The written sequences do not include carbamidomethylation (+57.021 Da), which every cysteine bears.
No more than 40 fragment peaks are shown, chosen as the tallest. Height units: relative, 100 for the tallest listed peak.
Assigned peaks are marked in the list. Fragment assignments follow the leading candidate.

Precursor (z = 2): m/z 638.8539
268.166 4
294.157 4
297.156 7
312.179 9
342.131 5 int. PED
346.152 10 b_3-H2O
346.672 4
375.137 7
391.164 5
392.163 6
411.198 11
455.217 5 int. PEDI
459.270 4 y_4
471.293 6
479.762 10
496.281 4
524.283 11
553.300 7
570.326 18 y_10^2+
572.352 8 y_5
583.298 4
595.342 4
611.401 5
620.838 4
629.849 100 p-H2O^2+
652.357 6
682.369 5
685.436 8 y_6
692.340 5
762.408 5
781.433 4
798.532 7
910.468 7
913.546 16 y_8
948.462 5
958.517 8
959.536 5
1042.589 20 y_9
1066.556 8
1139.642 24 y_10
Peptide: HPEDIIINAVR (99%)
Modifications: none | Calculated monoisotopic mass: 1275.6935 Da | Intensity explained: 55% | Bonds covered: 6 of 10 | Organism: Myxococcus xanthus | Stretches of unproven order: D4-I5, N8-R11

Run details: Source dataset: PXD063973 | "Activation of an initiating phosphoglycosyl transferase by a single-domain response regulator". Sample species: Myxococcus xanthus DK 1622. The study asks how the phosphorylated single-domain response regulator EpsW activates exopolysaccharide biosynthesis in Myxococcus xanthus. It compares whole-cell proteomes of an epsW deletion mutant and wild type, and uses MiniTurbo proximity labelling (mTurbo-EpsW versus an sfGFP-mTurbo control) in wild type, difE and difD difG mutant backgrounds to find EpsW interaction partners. Recorded for this sample: strain: DK1622 background; material: cells. Digestion enzyme: trypsin. The mass spectrometer used was Orbitrap Exploris 480, with HCD as the fragmentation method.